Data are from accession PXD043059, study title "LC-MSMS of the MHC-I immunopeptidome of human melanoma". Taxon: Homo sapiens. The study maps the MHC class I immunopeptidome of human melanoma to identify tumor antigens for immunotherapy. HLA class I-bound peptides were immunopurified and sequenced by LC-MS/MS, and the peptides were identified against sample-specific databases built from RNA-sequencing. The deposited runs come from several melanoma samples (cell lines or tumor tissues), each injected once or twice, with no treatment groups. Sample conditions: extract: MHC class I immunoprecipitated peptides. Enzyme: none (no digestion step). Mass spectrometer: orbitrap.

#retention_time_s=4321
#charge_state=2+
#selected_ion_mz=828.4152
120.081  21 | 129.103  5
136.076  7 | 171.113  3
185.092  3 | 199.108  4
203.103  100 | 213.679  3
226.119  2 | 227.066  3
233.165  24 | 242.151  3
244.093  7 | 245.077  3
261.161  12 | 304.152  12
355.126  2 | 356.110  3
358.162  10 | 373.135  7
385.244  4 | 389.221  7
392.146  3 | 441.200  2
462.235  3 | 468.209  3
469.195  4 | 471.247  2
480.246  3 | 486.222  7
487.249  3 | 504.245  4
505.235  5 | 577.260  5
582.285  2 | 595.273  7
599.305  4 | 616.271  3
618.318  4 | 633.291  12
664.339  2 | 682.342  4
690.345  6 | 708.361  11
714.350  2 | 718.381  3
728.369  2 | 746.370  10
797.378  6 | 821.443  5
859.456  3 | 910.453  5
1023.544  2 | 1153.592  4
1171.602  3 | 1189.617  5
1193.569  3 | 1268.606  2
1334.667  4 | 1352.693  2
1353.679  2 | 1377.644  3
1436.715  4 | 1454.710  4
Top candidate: FLQDEIIDKSYTPS, firm
Formula: C75H114N16O26; Precursor mass error: +4.1 ppm; Intensity explained: 76%; Bond coverage: 10 of 13; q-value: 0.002; From protein: Sorting nexin-3 (SNX3, O60493); Taxon: Homo sapiens
Peak identities: imm(F) = 120.081, imm(Y) = 136.076, internal-TP-CO = 171.113, y2-H2O = 185.092, internal-TP = 199.108, y2 = 203.103, internal-DE-H2O = 227.066, a2 = 233.165, internal-LQ = 242.151, internal-QD = 244.093, internal-DE = 245.077, b2 = 261.161, y3 = 304.152, internal-QDE-H2O = 355.126, internal-DEI = 358.162, internal-QDE = 373.135, b3 = 389.221, internal-DEII = 471.247, internal-KSYT = 480.246, internal-LQDE = 486.222, b4 = 504.245, b5-NH3 = 616.271, b5 = 633.291, y6-H2O = 664.339, y6 = 682.342, a6 = 718.381, b6-H2O = 728.369, b6 = 746.370, y7 = 797.378, b7 = 859.456, y8 = 910.453, y9 = 1023.544, b10-H2O = 1171.602, b10 = 1189.617, b11-H2O = 1334.667, b11 = 1352.693, y12-H2O = 1377.644, b12-NH3 = 1436.715